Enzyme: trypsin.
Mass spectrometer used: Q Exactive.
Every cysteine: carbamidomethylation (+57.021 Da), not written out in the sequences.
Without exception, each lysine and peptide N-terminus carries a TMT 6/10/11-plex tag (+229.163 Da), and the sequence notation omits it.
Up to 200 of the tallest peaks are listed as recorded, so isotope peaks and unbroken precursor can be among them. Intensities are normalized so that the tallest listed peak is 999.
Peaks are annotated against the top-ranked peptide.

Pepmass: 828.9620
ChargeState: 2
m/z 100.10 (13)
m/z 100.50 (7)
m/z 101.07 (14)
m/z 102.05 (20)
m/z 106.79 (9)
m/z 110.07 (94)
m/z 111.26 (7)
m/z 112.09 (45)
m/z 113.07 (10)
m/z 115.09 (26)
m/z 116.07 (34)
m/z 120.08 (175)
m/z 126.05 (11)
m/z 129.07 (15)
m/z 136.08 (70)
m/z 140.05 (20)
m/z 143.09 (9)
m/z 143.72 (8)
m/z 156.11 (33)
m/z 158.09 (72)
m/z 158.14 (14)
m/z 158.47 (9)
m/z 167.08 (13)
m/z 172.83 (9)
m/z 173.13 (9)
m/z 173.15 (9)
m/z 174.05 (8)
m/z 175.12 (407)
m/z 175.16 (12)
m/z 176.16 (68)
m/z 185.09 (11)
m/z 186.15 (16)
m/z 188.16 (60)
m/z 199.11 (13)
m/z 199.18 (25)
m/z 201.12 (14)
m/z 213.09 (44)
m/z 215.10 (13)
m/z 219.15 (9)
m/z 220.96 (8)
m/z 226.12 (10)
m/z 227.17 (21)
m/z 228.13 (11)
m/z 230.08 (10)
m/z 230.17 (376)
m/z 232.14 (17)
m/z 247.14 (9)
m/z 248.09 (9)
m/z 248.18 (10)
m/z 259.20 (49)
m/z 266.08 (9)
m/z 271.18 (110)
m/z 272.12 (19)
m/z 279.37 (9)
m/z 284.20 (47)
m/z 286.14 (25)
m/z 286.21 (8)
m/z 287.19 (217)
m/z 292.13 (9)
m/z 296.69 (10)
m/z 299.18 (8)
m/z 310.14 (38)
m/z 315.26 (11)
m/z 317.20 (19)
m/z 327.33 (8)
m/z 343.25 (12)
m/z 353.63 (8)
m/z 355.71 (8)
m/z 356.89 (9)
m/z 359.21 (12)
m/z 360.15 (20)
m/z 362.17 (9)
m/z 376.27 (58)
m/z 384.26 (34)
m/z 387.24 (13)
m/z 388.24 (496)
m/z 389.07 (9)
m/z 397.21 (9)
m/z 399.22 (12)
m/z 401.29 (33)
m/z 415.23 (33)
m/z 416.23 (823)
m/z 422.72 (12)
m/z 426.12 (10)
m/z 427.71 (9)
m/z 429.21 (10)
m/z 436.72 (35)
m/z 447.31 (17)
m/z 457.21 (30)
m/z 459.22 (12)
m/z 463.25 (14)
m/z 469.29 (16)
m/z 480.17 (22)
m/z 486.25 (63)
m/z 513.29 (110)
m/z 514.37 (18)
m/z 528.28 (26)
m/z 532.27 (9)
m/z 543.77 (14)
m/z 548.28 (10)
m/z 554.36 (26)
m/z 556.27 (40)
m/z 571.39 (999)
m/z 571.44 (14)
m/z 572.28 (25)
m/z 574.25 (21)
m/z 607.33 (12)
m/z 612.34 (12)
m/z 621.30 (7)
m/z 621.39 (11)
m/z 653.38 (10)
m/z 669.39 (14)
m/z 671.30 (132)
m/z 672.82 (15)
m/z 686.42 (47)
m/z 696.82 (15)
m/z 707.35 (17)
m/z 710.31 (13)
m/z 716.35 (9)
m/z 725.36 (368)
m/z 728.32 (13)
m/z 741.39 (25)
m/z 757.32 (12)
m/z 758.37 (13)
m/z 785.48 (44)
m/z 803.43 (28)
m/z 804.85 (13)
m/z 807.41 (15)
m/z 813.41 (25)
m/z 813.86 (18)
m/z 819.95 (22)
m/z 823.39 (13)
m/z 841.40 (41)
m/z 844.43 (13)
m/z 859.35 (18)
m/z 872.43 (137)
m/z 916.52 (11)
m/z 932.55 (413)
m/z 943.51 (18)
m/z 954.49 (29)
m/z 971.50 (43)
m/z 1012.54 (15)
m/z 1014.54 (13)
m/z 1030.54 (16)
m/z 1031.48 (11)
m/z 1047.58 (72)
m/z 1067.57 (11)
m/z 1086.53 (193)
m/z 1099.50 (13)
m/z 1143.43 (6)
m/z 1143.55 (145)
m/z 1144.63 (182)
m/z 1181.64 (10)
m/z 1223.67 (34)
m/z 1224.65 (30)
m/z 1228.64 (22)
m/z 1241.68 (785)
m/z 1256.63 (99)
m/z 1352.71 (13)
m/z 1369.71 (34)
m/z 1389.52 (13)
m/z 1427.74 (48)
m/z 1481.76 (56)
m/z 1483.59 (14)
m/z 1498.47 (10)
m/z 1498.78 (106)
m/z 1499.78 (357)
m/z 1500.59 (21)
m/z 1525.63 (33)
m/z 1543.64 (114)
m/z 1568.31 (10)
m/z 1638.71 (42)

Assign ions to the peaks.
102.05: immonium E, 112.09: immonium R-NH3, 120.08: immonium F, 158.09: y1-NH3, 175.12: y1, 185.09: internal PD-CO, 199.18: internal LI-CO, 213.09: internal PD, 215.10: internal VD, 219.15: internal FV-CO, 227.17: internal LI, 230.17: intact tag, 247.14: internal FV, 259.20: a1, 271.18: y2-NH3, 272.12: internal VDG, 284.20: internal GLI, 286.14: internal DGL, 287.19: b1, 310.14: internal PPD, 360.15: internal PDF, 362.17: internal DFV, 384.26: y3-NH3, 388.24: a2, 399.22: internal DGLI, 401.29: y3, 416.23: b2, 457.21: internal PPDF, 459.22: internal PDFV, 513.29: b3, 514.37: y4, 554.36: y5-NH3, 556.27: internal PPDFV, 571.39: y5, 574.25: internal PDFVD, 612.34: y11-H2O(2+), 669.39: y6-NH3, 671.30: internal PPDFVD, 686.42: y6, 707.35: b5-H2O, 725.36: b5, 785.48: y7, 819.95: precursor-H2O(2+), 872.43: b6, 932.55: y8, 943.51: a7, 971.50: b7, 1030.54: y9-NH3, 1047.58: y9, 1086.53: b8, 1143.55: b9, 1144.63: y10, 1223.67: y11-H2O, 1224.65: y11-NH3, 1228.64: a10, 1241.68: y11, 1256.63: b10, 1352.71: y12-H2O, 1369.71: b11

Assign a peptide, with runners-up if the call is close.
GEPPDFVDGLILR
Estimated confidence: 0.99